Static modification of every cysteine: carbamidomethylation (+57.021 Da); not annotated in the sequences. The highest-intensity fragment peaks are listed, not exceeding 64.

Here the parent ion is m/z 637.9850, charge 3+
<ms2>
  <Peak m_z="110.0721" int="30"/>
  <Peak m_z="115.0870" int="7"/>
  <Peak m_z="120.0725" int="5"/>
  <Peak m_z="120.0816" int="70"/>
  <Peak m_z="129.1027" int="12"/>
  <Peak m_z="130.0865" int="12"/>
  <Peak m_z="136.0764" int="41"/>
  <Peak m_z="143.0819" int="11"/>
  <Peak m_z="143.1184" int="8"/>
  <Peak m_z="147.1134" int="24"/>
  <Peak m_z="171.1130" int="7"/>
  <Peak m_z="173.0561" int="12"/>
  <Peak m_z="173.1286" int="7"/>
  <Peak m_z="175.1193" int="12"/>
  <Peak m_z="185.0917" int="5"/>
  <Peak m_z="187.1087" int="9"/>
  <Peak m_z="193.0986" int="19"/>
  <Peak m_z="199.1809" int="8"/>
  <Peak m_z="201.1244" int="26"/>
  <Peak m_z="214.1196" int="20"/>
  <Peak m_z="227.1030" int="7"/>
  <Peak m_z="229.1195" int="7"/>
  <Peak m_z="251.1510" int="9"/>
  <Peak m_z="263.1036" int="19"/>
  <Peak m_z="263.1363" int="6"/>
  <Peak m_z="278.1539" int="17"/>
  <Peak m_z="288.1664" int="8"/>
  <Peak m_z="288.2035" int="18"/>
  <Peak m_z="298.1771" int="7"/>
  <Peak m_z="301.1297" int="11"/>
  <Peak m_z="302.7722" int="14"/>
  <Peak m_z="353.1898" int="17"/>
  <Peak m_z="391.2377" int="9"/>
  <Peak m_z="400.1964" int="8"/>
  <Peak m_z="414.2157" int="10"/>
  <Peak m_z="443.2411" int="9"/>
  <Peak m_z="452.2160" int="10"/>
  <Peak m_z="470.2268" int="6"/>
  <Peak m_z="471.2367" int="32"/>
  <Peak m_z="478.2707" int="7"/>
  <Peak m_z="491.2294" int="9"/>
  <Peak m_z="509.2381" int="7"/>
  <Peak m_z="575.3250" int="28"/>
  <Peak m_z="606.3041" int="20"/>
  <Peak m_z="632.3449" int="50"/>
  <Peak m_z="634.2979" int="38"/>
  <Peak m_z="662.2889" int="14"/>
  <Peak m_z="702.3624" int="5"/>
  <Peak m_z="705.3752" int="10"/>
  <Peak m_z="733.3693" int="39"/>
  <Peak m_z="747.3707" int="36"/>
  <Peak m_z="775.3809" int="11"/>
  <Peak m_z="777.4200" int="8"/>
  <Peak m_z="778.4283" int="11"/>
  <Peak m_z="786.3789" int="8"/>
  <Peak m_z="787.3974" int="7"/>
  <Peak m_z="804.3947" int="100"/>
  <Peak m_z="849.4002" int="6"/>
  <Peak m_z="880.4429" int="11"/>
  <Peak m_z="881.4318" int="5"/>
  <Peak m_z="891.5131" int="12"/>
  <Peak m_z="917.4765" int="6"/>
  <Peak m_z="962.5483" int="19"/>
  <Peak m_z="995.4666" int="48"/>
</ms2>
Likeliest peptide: GYIHYVFDLGN(+0.98)GPSLMK
ID confidence: 99%
Mods: deamidation on N11
Theoretical neutral mass: 1910.9237 Da
Error: +5.0 ppm
Backbone bonds with an ion: 13 of 16
Neutral mass: 1910.933 Da
Labelled peaks: immonium H 110.0721 | immonium F 120.0816 | y1-H2O 129.1027 | y1-NH3 130.0865 | immonium Y 136.0764 | int. LG-CO 143.1184 | y1 147.1134 | int. LG 171.1130 | int. GN(+0.98) 173.0561 | int. SL-CO 173.1286 | int. PS 185.0917 | a2 193.0986 | int. SL 201.1244 | int. DL 229.1195 | int. IH 251.1510 | int. FD 263.1036 | y2 278.1539 | y5++ 288.1664 | int. PSL 298.1771 | int. HY 301.1297 | y3 391.2377 | int. HYV 400.1964 | int. YIH 414.2157 | a4 443.2411 | b4 471.2367 | y4 478.2707 | y5 575.3250 | a5 606.3041 | y6 632.3449 | b5 634.2979 | a6 705.3752 | b6 733.3693 | y7 747.3707 | y8-H2O 786.3789 | y8 804.3947 | b7 880.4429 | y9 917.4765 | b8 995.4666

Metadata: The study's record names Mus musculus and Rattus norvegicus. The proteins underwent trypsin digestion. Fragment ions were generated by HCD.